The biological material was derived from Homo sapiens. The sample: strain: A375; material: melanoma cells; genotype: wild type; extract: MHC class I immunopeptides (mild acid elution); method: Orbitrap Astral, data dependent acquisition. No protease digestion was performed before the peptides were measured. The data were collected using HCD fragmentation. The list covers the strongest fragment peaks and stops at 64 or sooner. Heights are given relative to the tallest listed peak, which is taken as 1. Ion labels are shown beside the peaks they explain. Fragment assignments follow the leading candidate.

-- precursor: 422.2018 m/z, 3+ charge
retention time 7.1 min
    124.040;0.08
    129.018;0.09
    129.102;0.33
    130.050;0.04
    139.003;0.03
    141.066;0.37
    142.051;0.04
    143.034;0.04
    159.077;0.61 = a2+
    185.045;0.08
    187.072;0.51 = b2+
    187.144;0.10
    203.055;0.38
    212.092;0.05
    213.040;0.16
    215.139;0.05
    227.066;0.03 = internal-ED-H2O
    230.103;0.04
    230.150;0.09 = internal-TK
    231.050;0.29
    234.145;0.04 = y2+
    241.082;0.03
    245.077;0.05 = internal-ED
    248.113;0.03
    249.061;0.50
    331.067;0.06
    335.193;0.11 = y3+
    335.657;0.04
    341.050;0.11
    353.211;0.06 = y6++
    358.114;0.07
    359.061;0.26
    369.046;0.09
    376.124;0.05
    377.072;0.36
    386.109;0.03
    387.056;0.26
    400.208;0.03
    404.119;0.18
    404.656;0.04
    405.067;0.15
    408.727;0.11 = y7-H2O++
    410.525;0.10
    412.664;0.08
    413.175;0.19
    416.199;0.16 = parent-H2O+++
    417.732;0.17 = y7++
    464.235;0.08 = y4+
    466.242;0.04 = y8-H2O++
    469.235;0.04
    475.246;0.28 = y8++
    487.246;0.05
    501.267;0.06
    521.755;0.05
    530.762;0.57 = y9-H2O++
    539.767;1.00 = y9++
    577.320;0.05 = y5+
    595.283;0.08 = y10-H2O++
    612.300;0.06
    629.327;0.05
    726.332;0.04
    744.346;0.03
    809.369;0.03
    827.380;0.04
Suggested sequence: GEEDEKLETKS
P(correct): 99%
Modifications: none
Elemental formula: C51H85N13O24
Theoretical neutral mass: 1263.5830 Da
Precursor mass error: +0.4 ppm
Protein: Transmembrane protein 65 (TMEM65, Q6PI78)
Position in protein: 230-240
Protein's organism: Homo sapiens
Measured neutral mass: 1263.584 Da